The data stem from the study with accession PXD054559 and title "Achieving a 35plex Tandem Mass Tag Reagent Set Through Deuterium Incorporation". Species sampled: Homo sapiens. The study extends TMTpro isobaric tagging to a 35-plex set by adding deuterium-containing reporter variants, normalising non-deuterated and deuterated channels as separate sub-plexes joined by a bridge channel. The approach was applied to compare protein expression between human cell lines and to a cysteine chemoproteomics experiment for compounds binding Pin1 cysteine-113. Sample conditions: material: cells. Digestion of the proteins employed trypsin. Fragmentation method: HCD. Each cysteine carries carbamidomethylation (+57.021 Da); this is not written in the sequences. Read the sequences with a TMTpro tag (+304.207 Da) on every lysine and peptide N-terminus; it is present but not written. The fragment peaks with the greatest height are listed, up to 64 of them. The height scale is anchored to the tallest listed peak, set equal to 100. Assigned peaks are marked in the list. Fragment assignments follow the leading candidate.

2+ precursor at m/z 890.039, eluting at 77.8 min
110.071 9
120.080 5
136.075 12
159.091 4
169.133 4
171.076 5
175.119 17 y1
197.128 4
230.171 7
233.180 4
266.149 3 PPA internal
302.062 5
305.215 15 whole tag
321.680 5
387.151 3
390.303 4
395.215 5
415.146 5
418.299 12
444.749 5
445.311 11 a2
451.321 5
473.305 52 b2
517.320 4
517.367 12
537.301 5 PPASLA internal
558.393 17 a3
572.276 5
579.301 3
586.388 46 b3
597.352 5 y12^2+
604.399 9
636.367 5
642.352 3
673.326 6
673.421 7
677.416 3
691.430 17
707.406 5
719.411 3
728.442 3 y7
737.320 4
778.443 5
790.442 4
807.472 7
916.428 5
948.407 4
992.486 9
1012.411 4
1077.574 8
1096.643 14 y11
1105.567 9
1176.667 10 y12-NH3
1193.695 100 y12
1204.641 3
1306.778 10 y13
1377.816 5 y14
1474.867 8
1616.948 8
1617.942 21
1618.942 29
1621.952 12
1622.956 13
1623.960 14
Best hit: PALPPASLAVAAIQR
Reliability: favoured, 70%
Runners-up: -
Measured neutral mass: 1778.063 Da